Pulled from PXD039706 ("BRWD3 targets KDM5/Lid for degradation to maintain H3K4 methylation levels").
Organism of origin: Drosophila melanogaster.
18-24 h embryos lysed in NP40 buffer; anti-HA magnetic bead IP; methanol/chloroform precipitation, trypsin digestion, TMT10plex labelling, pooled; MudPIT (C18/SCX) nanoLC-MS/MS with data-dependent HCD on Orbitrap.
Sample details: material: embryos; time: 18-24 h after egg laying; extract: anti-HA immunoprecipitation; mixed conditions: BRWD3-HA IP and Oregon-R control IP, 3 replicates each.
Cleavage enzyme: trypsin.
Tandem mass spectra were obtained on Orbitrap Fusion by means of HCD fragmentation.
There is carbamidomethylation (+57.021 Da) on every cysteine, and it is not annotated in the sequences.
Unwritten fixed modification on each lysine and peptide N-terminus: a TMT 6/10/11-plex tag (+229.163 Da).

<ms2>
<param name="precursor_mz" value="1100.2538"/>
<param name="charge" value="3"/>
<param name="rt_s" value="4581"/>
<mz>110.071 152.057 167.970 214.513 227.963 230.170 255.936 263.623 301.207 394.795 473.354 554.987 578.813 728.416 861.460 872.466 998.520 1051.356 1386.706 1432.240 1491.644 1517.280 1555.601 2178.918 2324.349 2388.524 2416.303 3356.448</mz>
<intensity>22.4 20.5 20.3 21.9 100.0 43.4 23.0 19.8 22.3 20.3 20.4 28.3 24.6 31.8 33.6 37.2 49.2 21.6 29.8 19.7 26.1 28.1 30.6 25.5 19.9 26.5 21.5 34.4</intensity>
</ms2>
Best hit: ALAENSGINGTEIVNQLYLAHNNEAGK (0.60)
Identified fragments: imm H 110.071, tag ion 230.170, b1 301.207, b5 728.416, y6 861.460, b7 872.466, y7 998.520, b12 1386.706